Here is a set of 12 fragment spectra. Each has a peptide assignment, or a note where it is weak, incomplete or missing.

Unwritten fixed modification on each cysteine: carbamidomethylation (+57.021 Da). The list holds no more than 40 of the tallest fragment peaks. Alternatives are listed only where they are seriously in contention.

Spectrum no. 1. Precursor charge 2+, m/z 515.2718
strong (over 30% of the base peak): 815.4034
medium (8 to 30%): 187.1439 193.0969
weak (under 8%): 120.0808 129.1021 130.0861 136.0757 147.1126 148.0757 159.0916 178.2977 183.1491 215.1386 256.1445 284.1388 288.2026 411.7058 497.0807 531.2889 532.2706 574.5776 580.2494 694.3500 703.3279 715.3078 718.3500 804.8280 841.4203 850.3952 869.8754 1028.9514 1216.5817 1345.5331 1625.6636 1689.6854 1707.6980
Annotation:
532.27	y4
718.35	y5
815.40	y6
215.14	b2
187.14	a2
256.14	int. PW-CO
284.14	int. PW
159.09	imm(W)
Leading candidate: TIPWLEDR - 35%

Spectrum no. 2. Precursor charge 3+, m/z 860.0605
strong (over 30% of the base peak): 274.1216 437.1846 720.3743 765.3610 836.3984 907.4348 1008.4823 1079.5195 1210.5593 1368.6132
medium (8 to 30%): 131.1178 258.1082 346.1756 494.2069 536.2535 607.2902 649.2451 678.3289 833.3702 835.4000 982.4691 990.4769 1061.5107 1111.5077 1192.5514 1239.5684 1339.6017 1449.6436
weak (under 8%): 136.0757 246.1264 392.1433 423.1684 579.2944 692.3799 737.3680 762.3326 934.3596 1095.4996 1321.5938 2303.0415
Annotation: nothing assigned
Leading candidate: unidentified

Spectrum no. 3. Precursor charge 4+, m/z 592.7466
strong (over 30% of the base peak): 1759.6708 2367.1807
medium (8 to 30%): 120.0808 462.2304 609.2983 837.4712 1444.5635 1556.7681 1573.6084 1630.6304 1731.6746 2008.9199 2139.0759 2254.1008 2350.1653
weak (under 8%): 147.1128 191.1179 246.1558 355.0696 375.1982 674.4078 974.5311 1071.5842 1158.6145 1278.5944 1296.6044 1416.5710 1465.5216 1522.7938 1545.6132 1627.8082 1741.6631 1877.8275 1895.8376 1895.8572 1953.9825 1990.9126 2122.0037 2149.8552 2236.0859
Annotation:
246.16	y2
375.20	y3
462.23	y4
609.30	y5
1465.52	y13
2149.86	y18
1444.56	b12
1573.61	b13
1630.63	b14
1759.67	b15
1741.66	b15-H2O
191.12	a2
1416.57	a12
1545.61	a13
1731.67	a15
120.08	imm(F)
Leading candidate: AFVHWYVGEGMEEGEFSEAR with a calcium ion in place of two protons (+37.947 Da); the site is not settled - 40%

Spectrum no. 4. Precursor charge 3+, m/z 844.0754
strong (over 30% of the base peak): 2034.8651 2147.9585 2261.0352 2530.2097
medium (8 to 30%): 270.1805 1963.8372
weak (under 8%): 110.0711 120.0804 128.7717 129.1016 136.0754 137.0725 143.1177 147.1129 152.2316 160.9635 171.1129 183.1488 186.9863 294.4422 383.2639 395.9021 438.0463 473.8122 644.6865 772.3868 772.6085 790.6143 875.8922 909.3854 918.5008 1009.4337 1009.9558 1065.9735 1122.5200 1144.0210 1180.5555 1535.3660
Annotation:
147.11	y1
909.39	y7
1963.84	y15
2034.87	y16
2261.04	y18
1180.56	y19++
171.11	b2
270.18	b3
383.26	b4
2147.96	b18
129.10	y1-H2O
1009.43	y16-NH3++
1065.97	y17-NH3++
1122.52	y18-NH3++
143.12	a2
2530.21	parent
110.07	imm(H)
120.08	imm(F)
136.08	imm(Y)
Leading candidate: GLVLIAFSQYLQQCPFDEHVK and a calcium ion in place of two protons (+37.947 Da), position not fixed by the fragments - 40%

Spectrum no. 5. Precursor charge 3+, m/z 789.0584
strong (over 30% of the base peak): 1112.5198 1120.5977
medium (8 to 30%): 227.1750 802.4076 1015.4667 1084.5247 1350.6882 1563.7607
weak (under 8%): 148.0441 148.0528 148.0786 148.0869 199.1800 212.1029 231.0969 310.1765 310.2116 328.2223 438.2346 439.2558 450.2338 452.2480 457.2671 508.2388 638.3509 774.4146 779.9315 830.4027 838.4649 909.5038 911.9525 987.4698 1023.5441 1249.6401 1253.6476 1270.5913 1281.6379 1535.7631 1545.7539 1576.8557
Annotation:
1015.47	y9
508.24	y9++
1112.52	y10
1270.59	y12
1563.76	y15
802.41	b7
450.23	b8++
1253.65	b12
1545.75	b15-NH3
774.41	a7
452.25	int. PPVGT
Leading candidate: KISSEAWPPVGTPPS(fo)SESEPVR - 10%; else KISSEAWPPVGTPPSS(fo)ESEPVR - 10%; else KISSEAWPPVGTPPSSES(fo)EPVR - 10%
The site of the modification is ambiguous.

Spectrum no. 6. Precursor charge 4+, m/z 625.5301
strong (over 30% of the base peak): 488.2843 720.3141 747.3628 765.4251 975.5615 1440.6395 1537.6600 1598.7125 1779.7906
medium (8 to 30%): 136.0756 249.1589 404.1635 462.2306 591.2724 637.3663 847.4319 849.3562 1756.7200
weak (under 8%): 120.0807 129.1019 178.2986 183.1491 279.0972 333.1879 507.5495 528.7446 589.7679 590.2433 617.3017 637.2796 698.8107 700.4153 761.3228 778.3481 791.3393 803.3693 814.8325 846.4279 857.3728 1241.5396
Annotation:
333.19	y3
462.23	y4
591.27	y5
720.31	y6
849.36	y7
814.83	y13++
1756.72	y14
1537.66	b12
1779.79	b14
Leading candidate: KMQQNIQELEEQLEEEESAR with a calcium ion in place of two protons (+37.947 Da) (unlocalised) - 40%

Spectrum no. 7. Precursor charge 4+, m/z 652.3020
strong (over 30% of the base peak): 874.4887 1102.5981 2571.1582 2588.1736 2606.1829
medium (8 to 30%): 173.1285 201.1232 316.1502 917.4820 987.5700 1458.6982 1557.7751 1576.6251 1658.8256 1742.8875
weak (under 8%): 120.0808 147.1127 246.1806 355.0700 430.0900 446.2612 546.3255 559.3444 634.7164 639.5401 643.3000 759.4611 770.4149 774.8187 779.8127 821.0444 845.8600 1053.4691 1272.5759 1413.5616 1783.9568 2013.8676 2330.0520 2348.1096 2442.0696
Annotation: nothing assigned
Leading candidate: unidentified

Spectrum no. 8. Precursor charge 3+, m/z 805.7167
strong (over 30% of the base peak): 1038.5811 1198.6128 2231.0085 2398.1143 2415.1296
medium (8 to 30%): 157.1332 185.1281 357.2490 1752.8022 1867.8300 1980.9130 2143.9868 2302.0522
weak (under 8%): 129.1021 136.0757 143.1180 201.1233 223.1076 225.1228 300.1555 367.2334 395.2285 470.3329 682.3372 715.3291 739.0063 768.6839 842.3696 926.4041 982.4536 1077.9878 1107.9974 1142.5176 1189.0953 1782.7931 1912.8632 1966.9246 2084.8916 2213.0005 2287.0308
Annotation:
1752.80	y15
1867.83	y16
1980.91	y17
2143.99	y18
2231.01	y19
2302.05	y20
185.13	b2
1912.86	b17
1077.99	b19++
129.10	y1-H2O
715.33	y6-NH3
982.45	y17-NH3++
2213.00	y19-H2O
1142.52	y20-H2O++
157.13	a2
2415.13	parent
136.08	imm(Y)
Leading candidate: LASYLDKVQALEEANNDLENK, carrying a calcium ion in place of two protons (+37.947 Da) at an undetermined site - 40%

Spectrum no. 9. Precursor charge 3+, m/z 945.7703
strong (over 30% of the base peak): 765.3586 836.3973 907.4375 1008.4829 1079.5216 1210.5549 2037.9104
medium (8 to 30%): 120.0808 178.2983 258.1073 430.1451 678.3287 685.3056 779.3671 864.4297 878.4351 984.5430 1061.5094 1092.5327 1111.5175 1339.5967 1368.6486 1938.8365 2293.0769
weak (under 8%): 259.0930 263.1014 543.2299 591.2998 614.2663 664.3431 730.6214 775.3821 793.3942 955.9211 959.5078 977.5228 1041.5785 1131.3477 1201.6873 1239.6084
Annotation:
591.30	y5
678.33	y6
765.36	y7
836.40	y8
907.44	y9
1008.48	y10
1079.52	y11
1210.55	y12
1339.60	y13
793.39	b6
864.43	b7
977.52	b8
1092.53	b9
1239.61	b10
1368.65	b11
1061.51	y11-H2O
775.38	b6-H2O
959.51	b8-H2O
955.92	b16-H2O++
258.11	int. EQ
263.10	int. DF
120.08	imm(F)
Leading candidate: EKLCYVALDFEQEMATAASSS(fo)SLEK - 40%; else EKLCYVALDFEQEMATAASSSS(fo)LEK - 40%
The site of the modification is ambiguous.

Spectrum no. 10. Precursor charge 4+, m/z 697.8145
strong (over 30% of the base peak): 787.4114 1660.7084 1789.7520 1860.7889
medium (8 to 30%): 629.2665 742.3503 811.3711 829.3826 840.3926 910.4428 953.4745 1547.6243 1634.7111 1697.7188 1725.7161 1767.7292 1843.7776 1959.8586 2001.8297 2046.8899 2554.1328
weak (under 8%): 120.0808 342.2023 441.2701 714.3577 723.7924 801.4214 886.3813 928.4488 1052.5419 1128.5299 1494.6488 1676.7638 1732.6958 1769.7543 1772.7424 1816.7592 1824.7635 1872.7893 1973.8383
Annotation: nothing assigned
Leading candidate: none found

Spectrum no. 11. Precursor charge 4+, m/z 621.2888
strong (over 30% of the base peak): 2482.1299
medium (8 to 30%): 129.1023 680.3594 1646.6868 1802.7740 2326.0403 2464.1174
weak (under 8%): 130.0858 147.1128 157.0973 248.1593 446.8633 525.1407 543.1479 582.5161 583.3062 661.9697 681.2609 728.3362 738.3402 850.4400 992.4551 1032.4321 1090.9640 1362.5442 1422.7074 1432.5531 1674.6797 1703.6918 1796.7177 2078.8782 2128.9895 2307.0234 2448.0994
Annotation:
147.11	y1
248.16	y2
583.31	y5
680.36	y6
1422.71	y13
2326.04	y20
157.10	b2
1432.55	b13
1674.68	b15
1802.77	b16
130.09	y1-NH3
129.10	a2
1646.69	a15
2482.13	parent
Leading candidate: GVDDLDFFIGDEAIEKPTYATK with a calcium ion in place of two protons (+37.947 Da) (unlocalised) - 40%

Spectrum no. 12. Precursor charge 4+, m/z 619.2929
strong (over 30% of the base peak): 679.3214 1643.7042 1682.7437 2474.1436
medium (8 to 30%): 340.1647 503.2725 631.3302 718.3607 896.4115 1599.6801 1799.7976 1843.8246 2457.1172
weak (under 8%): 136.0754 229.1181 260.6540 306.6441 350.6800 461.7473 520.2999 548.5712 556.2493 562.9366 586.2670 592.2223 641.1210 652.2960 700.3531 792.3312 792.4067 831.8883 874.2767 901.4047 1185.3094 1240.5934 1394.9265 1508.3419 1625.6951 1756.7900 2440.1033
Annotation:
679.32	y5
340.16	y5++
792.41	y6
1643.70	y13
1756.79	y14
1843.82	y15
503.27	b4
631.33	b5
718.36	b6
1682.74	b14
1625.70	y13-H2O
700.35	b6-H2O
350.68	b6-H2O++
2474.14	parent
136.08	imm(Y)
Leading candidate: RFQAQSLGTTYIYDIPEMFR with a calcium ion in place of two protons (+37.947 Da); the site is not settled - 40%

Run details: The sample was sourced from Homo sapiens. Enzyme: trypsin. Recorded on Orbitrap Fusion Lumos. These are deconvoluted peaks, so an ion of higher charge, the precursor included, can appear at its 1+ m/z.